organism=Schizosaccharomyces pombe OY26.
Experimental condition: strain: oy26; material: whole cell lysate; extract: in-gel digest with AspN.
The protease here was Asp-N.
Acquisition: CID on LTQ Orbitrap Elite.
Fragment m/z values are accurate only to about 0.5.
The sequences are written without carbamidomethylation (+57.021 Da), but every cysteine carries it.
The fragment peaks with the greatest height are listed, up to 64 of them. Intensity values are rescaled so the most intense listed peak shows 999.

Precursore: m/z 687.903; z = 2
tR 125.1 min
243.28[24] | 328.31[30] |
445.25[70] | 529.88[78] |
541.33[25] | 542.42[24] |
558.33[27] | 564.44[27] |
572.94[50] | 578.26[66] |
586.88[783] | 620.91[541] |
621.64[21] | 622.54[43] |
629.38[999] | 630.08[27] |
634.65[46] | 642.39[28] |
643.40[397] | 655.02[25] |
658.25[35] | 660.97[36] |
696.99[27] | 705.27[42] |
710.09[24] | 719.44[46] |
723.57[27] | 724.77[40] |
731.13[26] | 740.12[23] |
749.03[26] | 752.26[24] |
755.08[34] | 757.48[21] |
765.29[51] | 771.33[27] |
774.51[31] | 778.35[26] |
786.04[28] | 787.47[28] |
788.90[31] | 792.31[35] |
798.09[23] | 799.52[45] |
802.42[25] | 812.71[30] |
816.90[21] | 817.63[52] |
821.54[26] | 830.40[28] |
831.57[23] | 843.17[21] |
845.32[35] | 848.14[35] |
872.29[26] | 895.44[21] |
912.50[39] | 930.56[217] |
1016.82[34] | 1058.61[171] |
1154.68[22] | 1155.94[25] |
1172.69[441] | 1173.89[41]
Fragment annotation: 445.25 (y4) | 930.56 (b8) | 1058.61 (b9 +K) | 1172.69 (b10 +N) | 586.88 (b10(2+)) | 643.40 (b11(2+) +I) | 541.33 (y5-17) | 912.50 (b8-18) | 1154.68 (b10-18)
Assignment: DLLSFQLIKNIA - 99%
Theoretical neutral mass: 1373.7919 Da | Explained intensity: 40% | Backbone bonds with an ion: 4 of 11 | Taxon: Schizosaccharomyces pombe | Measured neutral mass: 1373.791 Da